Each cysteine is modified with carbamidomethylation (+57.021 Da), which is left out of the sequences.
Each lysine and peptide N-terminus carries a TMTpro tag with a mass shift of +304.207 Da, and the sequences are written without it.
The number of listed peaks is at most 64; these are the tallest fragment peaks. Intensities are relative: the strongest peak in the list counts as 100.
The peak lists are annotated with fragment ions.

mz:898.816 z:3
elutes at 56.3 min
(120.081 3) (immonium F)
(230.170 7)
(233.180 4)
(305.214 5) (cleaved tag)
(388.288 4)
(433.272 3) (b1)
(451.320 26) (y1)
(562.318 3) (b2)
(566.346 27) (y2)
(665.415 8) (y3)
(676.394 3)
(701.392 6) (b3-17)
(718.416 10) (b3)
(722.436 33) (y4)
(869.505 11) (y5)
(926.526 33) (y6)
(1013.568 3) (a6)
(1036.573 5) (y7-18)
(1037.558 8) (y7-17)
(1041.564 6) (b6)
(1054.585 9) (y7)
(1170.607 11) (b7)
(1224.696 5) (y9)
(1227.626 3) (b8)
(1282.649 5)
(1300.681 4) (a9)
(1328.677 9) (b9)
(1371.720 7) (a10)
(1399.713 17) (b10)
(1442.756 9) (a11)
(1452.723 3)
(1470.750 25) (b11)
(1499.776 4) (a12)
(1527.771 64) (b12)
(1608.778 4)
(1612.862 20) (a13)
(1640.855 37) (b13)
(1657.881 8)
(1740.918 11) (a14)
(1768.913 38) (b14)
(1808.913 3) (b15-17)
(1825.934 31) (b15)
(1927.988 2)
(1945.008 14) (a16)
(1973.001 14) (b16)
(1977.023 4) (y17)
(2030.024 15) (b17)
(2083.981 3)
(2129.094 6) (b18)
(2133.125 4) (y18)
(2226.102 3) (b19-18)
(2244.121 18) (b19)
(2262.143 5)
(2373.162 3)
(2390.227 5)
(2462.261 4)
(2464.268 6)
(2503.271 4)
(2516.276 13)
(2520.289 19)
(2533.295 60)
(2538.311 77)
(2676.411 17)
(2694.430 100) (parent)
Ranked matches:
- QERPPEEGTAAGLQGFGVDK, probability 0.99
Modified residues: only the fixed ones; Formula: C105[13C]14H190N28[15N]4O38; Theoretical neutral mass: 2693.4270 Da; Share of listed intensity explained: 73%; Cleavages seen: 17 of 19; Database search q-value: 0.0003; Protein match: CKLF-like MARVEL transmembrane domain containing 5 (Cmtm5, D3ZQ46); Neutral mass: 2693.426 Da; Order not shown by the fragments: P4-E6

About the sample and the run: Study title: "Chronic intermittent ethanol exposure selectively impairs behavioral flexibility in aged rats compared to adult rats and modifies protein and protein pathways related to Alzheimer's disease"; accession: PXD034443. The specimen is from Rattus norvegicus. Conditions of this sample: material: hippocampus; time: young adult (8 weeks old at start); tmt mix: ethanol gavage and water gavage rats; fraction: 19. Digestion enzyme: trypsin. Spectra were acquired on Q Exactive HF.